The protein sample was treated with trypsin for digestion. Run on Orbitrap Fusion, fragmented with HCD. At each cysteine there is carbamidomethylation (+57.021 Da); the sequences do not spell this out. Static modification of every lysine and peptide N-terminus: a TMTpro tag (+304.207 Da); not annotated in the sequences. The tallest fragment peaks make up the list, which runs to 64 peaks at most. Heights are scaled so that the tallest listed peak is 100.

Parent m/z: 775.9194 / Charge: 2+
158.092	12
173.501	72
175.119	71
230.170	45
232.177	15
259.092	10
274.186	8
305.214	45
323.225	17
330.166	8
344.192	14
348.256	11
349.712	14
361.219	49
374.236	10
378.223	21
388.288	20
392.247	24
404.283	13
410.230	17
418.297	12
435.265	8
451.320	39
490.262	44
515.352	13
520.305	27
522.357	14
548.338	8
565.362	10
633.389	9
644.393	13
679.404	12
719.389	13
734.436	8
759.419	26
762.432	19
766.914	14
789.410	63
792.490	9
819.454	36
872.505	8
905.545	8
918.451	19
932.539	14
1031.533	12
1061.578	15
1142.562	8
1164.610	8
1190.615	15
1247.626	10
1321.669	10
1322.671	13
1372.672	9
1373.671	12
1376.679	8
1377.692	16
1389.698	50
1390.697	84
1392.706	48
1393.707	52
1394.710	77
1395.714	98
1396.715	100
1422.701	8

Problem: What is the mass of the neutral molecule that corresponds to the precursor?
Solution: Neutral mass = 2 × (m/z − 1.00728) = 1549.824 Da.

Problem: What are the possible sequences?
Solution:
  SQLEGLEESVR, probability 99%

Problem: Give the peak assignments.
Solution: 158.092 [y1-NH3]; 175.119 [y1]; 274.186 [y2]; 305.214 [tag ion]; 344.192 [y3-NH3]; 361.219 [y3]; 392.247 [b1]; 490.262 [y4]; 520.305 [b2]; 633.389 [b3]; 734.436 [a4]; 762.432 [b4]; 766.914 [prec-H2O(2+)]; 789.410 [y7]; 819.454 [b5]; 918.451 [y8]; 932.539 [b6]; 1031.533 [y9]; 1061.578 [b7]; 1142.562 [y10-NH3]; 1190.615 [b8]

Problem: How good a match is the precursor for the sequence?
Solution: Taking 775.9209 as the calculated m/z, the error equals -1.9 ppm.

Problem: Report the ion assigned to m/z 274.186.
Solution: m/z 274.186, ion y2, the last 2 residues (VR), charge 1+.